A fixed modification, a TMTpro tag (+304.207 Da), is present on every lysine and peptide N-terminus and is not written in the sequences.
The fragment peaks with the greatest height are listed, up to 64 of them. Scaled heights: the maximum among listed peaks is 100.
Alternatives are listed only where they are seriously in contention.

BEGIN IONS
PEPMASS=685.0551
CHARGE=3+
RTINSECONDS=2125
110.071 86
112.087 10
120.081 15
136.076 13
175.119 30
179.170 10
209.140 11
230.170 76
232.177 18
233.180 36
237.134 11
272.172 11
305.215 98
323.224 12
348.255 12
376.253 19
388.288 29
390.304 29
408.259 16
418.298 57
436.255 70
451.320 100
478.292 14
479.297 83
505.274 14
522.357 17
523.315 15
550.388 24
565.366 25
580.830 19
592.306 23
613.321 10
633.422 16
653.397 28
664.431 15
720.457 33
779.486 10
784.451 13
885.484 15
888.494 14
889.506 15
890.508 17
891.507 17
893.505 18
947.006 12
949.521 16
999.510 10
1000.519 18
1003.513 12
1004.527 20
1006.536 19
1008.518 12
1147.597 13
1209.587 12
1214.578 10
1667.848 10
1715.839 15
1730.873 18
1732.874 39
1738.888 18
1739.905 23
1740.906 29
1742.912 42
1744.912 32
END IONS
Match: IFVNDDRHVMAK [very high]
Mods: only the fixed ones
Monoisotopic mass: 2052.1436 Da
Error: -0.0 ppm
Source protein: Interleukin enhancer-binding factor 3 (ILF3, Q12906)
Residues: 6-17
Order taken from the database: N4-D5, R7-V9
Identified fragments:
110.071: immonium H
112.087: immonium R-NH3
120.081: immonium F
305.215: tag ion
390.304: a_1
418.298: b_1
451.320: y_1
522.357: y_2
523.315: y_6++
565.366: b_2
580.830: y_7++
653.397: y_3
664.431: b_3
893.505: b_5
1147.597: b_7-NH3

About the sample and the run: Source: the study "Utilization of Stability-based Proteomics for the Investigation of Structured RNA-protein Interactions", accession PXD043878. The sample derives from Homo sapiens. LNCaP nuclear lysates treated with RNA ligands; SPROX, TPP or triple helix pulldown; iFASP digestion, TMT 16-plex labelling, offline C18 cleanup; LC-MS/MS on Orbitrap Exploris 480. The sample: strain: LNCaP; material: nuclear lysate. Enzyme used for proteolysis: trypsin. Mass spectrometer Orbitrap Exploris 480, fragmentation HCD.